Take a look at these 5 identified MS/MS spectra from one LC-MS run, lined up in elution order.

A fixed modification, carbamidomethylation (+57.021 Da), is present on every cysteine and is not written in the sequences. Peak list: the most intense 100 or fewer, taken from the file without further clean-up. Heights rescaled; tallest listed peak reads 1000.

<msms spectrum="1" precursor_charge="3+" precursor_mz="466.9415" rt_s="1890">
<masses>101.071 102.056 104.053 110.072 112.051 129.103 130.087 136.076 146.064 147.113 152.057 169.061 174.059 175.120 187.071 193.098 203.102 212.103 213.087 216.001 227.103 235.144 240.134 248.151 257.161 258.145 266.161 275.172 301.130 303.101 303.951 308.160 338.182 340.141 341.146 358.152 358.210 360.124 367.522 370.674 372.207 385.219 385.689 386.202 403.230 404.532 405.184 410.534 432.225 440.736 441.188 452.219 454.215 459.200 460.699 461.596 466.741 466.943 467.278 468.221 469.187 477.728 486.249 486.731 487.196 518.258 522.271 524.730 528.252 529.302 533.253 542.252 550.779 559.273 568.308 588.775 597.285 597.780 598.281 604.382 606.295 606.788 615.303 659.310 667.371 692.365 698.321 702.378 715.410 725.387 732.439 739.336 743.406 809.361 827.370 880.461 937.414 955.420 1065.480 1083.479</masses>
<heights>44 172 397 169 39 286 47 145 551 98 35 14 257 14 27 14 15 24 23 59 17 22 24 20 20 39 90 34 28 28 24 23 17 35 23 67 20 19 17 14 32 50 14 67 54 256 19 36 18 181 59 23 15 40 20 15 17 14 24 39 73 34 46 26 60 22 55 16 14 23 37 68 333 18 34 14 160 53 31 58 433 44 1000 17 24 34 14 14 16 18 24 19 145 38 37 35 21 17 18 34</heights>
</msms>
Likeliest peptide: KVNPEVQSTLRK 90%
Fragment annotation: y1-18 (129.103); imm. E (102.056); y1 (147.113); y5 (604.382); y1-17 (130.087); imm. Q (101.071); b5 (568.308); y6 (732.439); b6 (667.371); y9^2 (529.302); y6-17^2 (358.210); y6-17 (715.410); prec^3 (466.943)

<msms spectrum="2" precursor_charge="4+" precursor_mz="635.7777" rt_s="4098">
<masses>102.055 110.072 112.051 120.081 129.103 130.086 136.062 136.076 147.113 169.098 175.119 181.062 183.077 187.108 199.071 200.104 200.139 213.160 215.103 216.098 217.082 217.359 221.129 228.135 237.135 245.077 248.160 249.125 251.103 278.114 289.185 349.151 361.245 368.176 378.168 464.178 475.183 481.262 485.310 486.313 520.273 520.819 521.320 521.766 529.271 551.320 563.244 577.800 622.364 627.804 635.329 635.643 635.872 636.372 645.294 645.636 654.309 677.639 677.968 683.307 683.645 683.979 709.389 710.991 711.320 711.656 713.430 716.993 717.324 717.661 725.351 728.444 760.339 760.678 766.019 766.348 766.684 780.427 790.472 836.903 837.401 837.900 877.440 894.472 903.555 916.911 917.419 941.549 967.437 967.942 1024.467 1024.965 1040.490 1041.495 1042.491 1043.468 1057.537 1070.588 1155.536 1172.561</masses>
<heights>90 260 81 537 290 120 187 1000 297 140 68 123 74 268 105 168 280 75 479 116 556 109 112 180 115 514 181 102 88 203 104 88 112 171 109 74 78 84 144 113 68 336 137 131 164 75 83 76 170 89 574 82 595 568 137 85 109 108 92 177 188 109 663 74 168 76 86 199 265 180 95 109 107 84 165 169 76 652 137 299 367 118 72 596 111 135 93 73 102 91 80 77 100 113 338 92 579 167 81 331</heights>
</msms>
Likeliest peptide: DEFTNTCPADREIEHAYSDAAK 90%
Fragment annotation: imm. Y (136.076); a2 (217.082); imm. F (120.081); b2 (245.077); y15^2+i (837.401); y15^2 (836.903); y1 (147.113); y1-18 (129.103); y2-18 (200.139); y19^3+i (717.324); imm. H (110.072); y19^3 (716.993); y18^3+i (683.645); y19^3+2i (717.661); y18^3 (683.307); y20^3+i (766.348); y20^3 (766.019); y17^3 (645.294); y16^2 (916.911); y1-17 (130.086); y15^2+2i (837.900); y6 (654.309); internal EFT (378.168); y18^3+2i (683.979); y3 (289.185); y17^2 (967.437); y7 (725.351); y16^2+i (917.419); y17^2+i (967.942); imm. E (102.055); y18^2 (1024.467); b4-18 (475.183); y18^2+i (1024.965); y20^3+2i (766.684)

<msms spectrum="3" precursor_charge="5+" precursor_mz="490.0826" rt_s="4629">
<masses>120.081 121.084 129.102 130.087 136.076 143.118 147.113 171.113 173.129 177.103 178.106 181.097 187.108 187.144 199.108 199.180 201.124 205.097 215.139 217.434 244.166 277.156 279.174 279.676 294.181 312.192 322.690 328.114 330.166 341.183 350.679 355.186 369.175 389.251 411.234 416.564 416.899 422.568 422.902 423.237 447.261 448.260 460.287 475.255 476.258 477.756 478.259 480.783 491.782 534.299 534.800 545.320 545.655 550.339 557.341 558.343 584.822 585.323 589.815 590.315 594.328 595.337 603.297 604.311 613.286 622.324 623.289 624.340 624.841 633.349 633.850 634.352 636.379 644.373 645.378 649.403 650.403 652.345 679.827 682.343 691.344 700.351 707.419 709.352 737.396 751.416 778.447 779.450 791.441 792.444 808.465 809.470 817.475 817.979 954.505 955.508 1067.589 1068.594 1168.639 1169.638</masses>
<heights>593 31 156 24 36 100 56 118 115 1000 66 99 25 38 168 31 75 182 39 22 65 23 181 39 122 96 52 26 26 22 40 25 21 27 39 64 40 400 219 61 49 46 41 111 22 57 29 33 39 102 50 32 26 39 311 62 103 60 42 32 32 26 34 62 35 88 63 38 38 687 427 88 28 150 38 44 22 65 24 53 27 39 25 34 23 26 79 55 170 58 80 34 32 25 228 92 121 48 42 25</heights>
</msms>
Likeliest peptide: LKKPADITDVVKPIDLPTEEPK 90%
Fragment annotation: y1-18 (129.102); b15-18^2 (808.465); y21^3 (778.447); y2 (244.166); y1 (147.113); y6-18 (682.343); y6^2 (350.679); y6 (700.351); b9^2 (491.782); y11-18^2 (624.841); y5 (603.297); b15^3 (545.320); b15^2 (817.475); b6-17 (636.379); b15^3+i (545.655); b15^2+i (817.979); y3^2 (187.108); y1-17 (130.087)
Likely also present: GFPTIYFSPANKK [z=3] - b2 (205.097); y3 (389.251); y4 (460.287); y5 (557.341); y6 (644.373); y7 (791.441); y8 (954.505); y9 (1067.589); y10 (1168.639)

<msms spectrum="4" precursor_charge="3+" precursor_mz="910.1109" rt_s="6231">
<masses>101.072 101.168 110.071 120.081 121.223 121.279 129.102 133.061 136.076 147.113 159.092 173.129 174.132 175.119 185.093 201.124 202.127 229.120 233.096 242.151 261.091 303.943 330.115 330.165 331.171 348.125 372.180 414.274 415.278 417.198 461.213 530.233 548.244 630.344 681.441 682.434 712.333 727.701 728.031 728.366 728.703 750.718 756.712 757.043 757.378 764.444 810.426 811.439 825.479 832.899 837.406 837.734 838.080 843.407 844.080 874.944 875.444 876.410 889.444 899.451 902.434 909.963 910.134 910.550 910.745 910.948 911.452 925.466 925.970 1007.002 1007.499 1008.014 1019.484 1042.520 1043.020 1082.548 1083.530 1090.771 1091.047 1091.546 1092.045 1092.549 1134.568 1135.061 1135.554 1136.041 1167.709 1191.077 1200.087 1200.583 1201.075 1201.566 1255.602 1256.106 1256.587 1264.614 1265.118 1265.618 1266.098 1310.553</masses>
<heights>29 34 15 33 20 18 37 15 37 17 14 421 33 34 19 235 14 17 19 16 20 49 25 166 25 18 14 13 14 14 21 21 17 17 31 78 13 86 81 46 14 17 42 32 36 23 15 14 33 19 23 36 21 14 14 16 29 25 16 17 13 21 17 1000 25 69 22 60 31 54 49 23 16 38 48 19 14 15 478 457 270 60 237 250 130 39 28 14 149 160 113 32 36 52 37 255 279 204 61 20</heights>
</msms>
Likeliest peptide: TVEMSPAYTEEELKRFEEELAAR 99%
Fragment annotation: y18^2 (1091.047); y18^2+i (1091.546); a2 (173.129); y21^2+i (1265.118); y18^2+2i (1092.045); y21^2 (1264.614); y19^2+i (1135.061); y19^2 (1134.568); b2 (201.124); y21^2+2i (1265.618); b3 (330.165); y20^2+i (1200.583); y20^2 (1200.087); y19^2+2i (1135.554); y20^2+2i (1201.075); y18^2+3i (1092.549); y15^2 (925.466); y16^2 (1007.002); y21-18^2+i (1256.106); y16^2+i (1007.499); y17^2+i (1043.020); y17^2 (1042.520); imm. Y (136.076); y21-18^2 (1255.602); y1 (175.119); a2+i (174.132); imm. F (120.081); y20^2+3i (1201.566); y15^2+i (925.970); y14^2+i (875.444); b3+i (331.171); internal EMS-18 (330.115); b5-18 (530.233); b4 (461.213); internal EM (261.091); internal SP (185.093); y18-17^2 (1082.548); internal EM-28 (233.096); internal EMS (348.125); internal VE (229.120); b5 (548.244); y14^2 (874.944); y13^2 (810.426); internal EEL (372.180); y20-18^2 (1191.077); b2+i (202.127); y21^3 (843.407)

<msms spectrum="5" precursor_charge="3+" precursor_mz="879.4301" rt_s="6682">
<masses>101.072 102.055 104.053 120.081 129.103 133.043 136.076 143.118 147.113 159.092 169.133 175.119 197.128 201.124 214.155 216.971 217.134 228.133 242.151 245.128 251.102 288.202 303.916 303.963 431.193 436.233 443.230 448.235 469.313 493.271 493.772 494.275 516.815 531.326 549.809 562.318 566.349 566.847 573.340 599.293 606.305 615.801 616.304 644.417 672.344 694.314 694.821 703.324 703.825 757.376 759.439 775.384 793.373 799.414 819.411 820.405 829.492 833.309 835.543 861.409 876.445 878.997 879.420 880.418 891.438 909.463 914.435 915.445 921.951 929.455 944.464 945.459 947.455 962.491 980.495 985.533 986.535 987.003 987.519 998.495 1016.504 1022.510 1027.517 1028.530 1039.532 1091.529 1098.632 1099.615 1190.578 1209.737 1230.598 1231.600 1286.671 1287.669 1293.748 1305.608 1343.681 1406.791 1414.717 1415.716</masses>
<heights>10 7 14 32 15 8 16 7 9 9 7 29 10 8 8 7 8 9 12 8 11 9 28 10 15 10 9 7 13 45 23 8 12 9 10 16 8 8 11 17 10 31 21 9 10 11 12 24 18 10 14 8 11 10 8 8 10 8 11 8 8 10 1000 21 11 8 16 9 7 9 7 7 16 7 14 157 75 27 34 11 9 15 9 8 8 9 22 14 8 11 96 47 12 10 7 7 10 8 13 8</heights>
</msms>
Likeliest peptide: LTHEYLSTAPFADYLDSIYFNR 90%
Fragment annotation: prec^3 (879.420); imm. F (120.081); y1 (175.119); y4 (599.293); imm. Y (136.076); y7 (914.435); b9-18 (998.495); y6 (799.414); b6 (757.376); y3 (436.233); b2-18 (197.128); y8 (1027.517); b9 (1016.504); y7+i (915.445); y9 (1190.578); imm. E (102.055); y10 (1305.608)

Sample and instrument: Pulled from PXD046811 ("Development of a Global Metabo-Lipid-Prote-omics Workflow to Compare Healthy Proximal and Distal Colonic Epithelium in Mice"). The sample is from Mus musculus. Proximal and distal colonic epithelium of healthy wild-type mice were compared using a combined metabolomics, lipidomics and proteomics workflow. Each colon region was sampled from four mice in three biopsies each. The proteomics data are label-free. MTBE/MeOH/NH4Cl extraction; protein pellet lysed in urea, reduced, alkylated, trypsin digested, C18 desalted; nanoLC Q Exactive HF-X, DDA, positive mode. Sample details: genotype: wild type; health: healthy. The digest was prepared with trypsin. Spectra from Q Exactive HF-X, fragmentation method HCD.